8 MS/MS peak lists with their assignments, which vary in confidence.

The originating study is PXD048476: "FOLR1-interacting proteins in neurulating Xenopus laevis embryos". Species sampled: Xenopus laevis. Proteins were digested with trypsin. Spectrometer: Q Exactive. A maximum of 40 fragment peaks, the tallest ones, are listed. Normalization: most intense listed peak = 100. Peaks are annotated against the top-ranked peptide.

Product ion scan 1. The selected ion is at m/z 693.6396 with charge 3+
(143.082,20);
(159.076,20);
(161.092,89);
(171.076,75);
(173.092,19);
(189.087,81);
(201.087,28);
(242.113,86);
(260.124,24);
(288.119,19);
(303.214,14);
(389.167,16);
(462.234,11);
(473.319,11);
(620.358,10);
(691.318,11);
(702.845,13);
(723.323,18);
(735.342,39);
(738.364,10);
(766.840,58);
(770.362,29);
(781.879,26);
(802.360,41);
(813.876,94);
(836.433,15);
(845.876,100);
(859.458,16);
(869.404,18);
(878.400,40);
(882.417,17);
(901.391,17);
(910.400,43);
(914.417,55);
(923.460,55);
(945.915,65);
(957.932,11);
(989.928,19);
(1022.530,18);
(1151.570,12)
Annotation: y2 at 303.214 | y4 at 473.319 | y5 at 620.358 | y7 at 836.433 | y8 at 923.460 | y8(2+) at 462.234 | y9 at 1022.530 | y10 at 1151.570 | y12(2+) at 723.323 | y13(2+) at 766.840 | y14(2+) at 802.360 | y15(2+) at 845.876 | y16(2+) at 910.400 | y17(2+) at 945.915 | b2 at 189.087 | b3 at 260.124 | b4 at 389.167 | y8-CH4SO at 859.458 | y14-CH4SO(2+) at 770.362 | y15-CH4SO(2+) at 813.876 | y16-CH4SO(2+) at 878.400 | y16-H2O(2+) at 901.391 | b2-H2O at 171.076 | b3-H2O at 242.113 | a2 at 161.092 | int SA at 159.076 | int AE-CO at 173.092 | int AE at 201.087 | int SAE at 288.119
Hits:
* TSAESASMM(diox)EVSSEM(ox)GIRK, 0.55
* TSAESASM(diox)MEVSSEM(ox)GIRK, 0.35
Localization is not certain.

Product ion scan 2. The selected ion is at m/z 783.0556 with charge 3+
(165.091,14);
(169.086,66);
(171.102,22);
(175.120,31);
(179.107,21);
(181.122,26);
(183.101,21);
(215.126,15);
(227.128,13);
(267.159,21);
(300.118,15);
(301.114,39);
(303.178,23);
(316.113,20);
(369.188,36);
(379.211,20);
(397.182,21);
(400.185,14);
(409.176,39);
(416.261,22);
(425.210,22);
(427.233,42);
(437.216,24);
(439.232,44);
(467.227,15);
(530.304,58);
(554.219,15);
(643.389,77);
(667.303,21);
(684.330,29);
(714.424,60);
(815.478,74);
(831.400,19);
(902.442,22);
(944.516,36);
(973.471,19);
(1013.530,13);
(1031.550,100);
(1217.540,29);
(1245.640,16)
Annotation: y1 at 175.120 | y2 at 303.178 | y3 at 416.261 | y4 at 530.304 | y5 at 643.389 | y6 at 714.424 | y7 at 815.478 | y8 at 944.516 | y9 at 1031.550 | y11 at 1245.640 | b3 at 301.114 | b4 at 400.185 | b7 at 684.330 | b8 at 831.400 | b9 at 902.442 | b10 at 973.471 | b12 at 1217.540 | y9-H2O at 1013.530 | b6-NH3 at 554.219 | b7-NH3 at 667.303 | int AED at 316.113
Hits:
* N(deam)GQVGNIFAAEDVSETALNIQR, 0.95

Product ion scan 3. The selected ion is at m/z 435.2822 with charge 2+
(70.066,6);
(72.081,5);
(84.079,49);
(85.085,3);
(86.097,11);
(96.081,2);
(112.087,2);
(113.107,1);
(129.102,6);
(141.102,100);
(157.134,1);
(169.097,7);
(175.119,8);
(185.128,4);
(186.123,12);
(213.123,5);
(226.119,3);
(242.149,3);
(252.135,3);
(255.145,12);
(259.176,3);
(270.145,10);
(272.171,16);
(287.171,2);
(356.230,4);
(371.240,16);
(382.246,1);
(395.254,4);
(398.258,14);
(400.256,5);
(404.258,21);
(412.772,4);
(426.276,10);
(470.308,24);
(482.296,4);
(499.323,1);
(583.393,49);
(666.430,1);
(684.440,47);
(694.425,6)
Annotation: y1 at 175.119 | y2 at 272.171 | y3 at 371.240 | y4 at 470.308 | y5 at 583.393 | y6 at 684.440 | b1 at 186.123 | b2 at 287.171 | b3 at 400.256 | b4 at 499.323 | y2-NH3 at 255.145 | y6-H2O at 666.430 | b2-NH3 at 270.145 | b3-H2O at 382.246 | b4-NH3 at 482.296 | a2 at 259.176 | prec-H2O(2+) at 426.276 | immonium P at 70.066 | immonium V at 72.081 | immonium K-NH3 at 84.079 | immonium L/I at 86.097 | immonium R-NH3 at 112.087
Hits:
* (cam)-KTLVVPR, 0.60
* K(cam)TLVVPR, 0.30
Localization is not certain.

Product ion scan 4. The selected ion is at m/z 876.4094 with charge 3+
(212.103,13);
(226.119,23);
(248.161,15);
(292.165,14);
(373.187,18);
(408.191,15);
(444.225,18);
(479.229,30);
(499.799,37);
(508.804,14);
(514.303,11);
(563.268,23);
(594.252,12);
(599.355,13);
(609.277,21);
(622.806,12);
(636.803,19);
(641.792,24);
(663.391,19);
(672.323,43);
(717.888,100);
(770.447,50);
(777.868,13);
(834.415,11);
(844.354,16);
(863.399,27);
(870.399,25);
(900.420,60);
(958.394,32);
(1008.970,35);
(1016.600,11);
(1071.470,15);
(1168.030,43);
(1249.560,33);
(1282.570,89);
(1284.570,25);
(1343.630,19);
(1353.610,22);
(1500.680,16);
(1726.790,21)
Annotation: y2 at 248.161 | y3 at 408.191 | y4 at 479.229 | y5 at 594.252 | y7 at 844.354 | y8 at 958.394 | y9 at 1071.470 | y11 at 1282.570 | y11(2+) at 641.792 | y12 at 1353.610 | y13 at 1500.680 | y15(2+) at 863.399 | y18(2+) at 1008.970 | b2 at 292.165 | b8 at 900.420 | b10(2+) at 563.268 | b11(2+) at 636.803 | b12 at 1343.630 | b12(2+) at 672.323 | b14(2+) at 777.868 | b15(2+) at 834.415 | int PN at 212.103 | int PQ at 226.119 | int PQF at 373.187 | int PQFA at 444.225
Hits:
* KYSTEPGHPQFAPNINSYDAC(cam)TK selected as M+2, 0.99

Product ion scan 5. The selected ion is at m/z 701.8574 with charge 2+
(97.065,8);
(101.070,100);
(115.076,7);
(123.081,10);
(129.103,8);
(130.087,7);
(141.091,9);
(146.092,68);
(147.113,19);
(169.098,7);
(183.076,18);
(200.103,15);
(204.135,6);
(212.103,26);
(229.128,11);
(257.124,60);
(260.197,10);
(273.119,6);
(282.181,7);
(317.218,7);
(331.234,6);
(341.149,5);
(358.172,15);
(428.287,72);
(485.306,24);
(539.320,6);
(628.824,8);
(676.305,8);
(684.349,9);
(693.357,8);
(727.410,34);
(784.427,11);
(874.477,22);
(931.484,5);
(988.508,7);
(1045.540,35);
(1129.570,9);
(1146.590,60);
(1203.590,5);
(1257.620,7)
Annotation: y1 at 147.113 | y2 at 260.197 | y3 at 331.234 | y4 at 428.287 | y7 at 727.410 | y8 at 874.477 | y10 at 1045.540 | y11 at 1146.590 | b2 at 257.124 | b3 at 358.172 | b6 at 676.305 | y1-H2O at 129.103 | y1-NH3 at 130.087 | y5-NH3 at 539.320 | y11-NH3 at 1129.570 | y12-NH3 at 1257.620 | y12-H2O(2+) at 628.824 | b3-NH3 at 341.149 | a1 at 101.070 | a2 at 229.128 | int PA at 169.098 | int TGN at 273.119 | int PAL at 282.181
Hits:
* (cam)-AQTGNFGNQPALK, 0.70

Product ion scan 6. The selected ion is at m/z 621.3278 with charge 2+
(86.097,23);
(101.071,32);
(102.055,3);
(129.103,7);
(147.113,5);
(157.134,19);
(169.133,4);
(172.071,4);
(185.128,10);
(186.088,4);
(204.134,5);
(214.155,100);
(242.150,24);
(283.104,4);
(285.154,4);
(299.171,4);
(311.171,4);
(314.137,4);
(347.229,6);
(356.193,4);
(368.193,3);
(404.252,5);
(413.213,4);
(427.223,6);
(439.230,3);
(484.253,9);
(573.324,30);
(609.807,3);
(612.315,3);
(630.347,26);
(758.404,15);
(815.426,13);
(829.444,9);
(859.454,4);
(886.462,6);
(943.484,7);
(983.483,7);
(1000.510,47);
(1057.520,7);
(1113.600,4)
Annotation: y1 at 147.113 | y3 at 347.229 | y5 at 573.324 | y7 at 758.404 | y8 at 829.444 | y9 at 943.484 | y10 at 1000.510 | y11 at 1113.600 | b2 at 242.150 | b3 at 299.171 | b4 at 413.213 | b5 at 484.253 | y1-H2O at 129.103 | y10-NH3 at 983.483 | a1 at 101.071 | a2 at 214.155 | int GN at 172.071 | int NA at 186.088 | int LGN at 285.154 | int PES at 314.137 | int LGNA at 356.193 | immonium L/I at 86.097 | immonium E at 102.055
Hits:
* (cam)-ALGNAGQPESIK, 0.70

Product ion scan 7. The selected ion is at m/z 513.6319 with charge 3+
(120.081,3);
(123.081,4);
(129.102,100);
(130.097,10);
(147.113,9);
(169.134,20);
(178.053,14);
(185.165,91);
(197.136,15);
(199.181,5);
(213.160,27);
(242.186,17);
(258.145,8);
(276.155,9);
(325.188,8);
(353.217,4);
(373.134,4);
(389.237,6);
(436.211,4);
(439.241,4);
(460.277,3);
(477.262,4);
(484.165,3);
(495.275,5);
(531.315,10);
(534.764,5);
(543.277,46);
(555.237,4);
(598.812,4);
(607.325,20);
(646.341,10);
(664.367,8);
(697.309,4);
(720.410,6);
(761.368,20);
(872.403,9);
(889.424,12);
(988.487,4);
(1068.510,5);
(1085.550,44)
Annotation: y1 at 147.113 | y2 at 276.155 | y3 at 389.237 | y4 at 460.277 | y5 at 531.315 | y6 at 646.341 | y7 at 761.368 | y8 at 889.424 | y9 at 988.487 | y10 at 1085.550 | y10(2+) at 543.277 | y11(2+) at 607.325 | y13(2+) at 720.410 | b2 at 213.160 | y1-H2O at 129.102 | y2-H2O at 258.145 | y8-NH3 at 872.403 | y8-H2O(2+) at 436.211 | y10-NH3(2+) at 534.764 | y11-NH3(2+) at 598.812 | a2 at 185.165 | int LK at 242.186 | int PVQ at 325.188 | int N(deam)DAA at 373.134 | int PVQN(deam)D at 555.237
Hits:
* VILKPVQN(deam)DAAIEK, 0.99

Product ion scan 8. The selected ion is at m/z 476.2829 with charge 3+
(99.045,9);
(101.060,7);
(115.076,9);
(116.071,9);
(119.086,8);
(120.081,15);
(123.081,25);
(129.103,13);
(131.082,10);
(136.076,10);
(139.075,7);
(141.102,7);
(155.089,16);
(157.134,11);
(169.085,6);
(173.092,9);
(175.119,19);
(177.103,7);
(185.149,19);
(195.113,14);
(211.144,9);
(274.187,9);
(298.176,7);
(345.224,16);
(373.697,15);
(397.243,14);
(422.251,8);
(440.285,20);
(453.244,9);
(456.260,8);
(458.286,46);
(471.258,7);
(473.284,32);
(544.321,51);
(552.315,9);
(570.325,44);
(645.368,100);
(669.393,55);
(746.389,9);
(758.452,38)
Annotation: y1 at 175.119 | y2 at 274.187 | y3 at 345.224 | y4 at 473.284 | y5 at 544.321 | y6 at 645.368 | y7 at 758.452 | b4 at 471.258 | b5 at 570.325 | b6 at 669.393 | y4-NH3 at 456.260 | b4-H2O at 453.244 | b5-H2O at 552.315 | int TA at 173.092 | int PTV at 298.176 | int PTVV at 397.243
Hits:
* (cam)-KSPTVVITAQAVR, 0.25
* K(cam)SPTVVITAQAVR, 0.20
Localization is not certain.